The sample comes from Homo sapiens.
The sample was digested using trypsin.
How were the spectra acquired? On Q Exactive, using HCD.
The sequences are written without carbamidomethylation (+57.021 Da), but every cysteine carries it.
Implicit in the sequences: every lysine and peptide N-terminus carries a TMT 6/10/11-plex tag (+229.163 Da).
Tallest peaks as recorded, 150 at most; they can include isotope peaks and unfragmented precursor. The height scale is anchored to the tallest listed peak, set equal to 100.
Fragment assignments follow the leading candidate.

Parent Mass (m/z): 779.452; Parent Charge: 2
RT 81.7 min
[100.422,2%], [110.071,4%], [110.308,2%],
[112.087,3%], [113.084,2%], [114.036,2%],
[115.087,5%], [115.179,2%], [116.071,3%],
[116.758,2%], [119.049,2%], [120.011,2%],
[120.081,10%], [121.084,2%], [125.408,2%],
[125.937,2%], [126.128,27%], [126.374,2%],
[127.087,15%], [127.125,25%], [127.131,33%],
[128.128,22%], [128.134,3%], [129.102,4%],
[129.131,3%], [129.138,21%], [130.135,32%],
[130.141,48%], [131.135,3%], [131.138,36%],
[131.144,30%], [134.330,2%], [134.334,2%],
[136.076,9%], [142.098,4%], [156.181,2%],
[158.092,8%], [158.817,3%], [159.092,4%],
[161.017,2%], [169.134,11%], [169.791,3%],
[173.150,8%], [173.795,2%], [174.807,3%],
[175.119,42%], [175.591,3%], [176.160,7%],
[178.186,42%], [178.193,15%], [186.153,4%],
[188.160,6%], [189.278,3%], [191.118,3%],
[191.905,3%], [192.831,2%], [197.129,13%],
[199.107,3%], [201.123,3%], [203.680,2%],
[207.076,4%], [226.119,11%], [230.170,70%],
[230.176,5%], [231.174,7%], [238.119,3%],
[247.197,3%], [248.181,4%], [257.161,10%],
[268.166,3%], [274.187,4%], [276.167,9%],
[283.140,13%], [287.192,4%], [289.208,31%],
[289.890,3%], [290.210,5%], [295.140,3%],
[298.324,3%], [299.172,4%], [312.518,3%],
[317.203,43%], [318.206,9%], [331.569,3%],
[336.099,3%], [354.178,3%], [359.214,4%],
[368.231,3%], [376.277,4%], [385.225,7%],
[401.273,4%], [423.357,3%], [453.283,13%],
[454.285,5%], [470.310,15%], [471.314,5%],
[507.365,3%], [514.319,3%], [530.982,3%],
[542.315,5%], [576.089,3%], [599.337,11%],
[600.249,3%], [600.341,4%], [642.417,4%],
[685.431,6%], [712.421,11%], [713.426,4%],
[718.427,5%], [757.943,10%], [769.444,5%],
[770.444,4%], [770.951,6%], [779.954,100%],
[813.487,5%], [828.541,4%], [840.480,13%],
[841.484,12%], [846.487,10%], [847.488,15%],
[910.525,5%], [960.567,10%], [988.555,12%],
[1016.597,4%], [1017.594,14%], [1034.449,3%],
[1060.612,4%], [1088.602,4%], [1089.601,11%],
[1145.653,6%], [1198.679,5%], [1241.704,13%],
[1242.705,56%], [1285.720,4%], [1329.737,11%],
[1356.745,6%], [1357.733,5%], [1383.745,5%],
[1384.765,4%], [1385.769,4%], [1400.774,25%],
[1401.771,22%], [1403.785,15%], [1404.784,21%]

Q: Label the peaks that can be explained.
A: 112.087 [imm(R-17)]; 120.081 [imm(F)]; 121.084 [imm(F) iso1]; 126.128 [reporter]; 127.125 [reporter]; 127.131 [reporter]; 128.128 [reporter]; 128.134 [reporter]; 129.131 [reporter]; 129.138 [reporter]; 130.135 [reporter]; 130.141 [reporter]; 131.135 [reporter]; 131.138 [reporter]; 131.144 [reporter]; 158.092 [y1-17]; 175.119 [y1]; 230.170 [tag ion]; 231.174 [tag ion iso1]; 257.161 [y2-17]; 274.187 [y2]; 283.140 [internal PQG]; 289.208 [a1]; 290.210 [a1 iso1]; 299.172 [internal QGL]; 317.203 [b1]; 318.206 [b1 iso1]; 453.283 [y4-17]; 454.285 [y4-17 iso1]; 470.310 [y4]; 471.314 [y4 iso1]; 514.319 [a3]; 542.315 [b3]; 599.337 [b4]; 600.341 [b4 iso1]; 712.421 [b5]; 713.426 [b5 iso1]; 718.427 [y6]; 769.444 [b6]; 770.444 [b6 iso1]; 840.480 [b7]; 841.484 [b7 iso1]; 846.487 [y8]; 1016.597 [y10]; 1088.602 [b9]; 1241.704 [y12]

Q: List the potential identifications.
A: SPQGLGAFTPVVR [99%]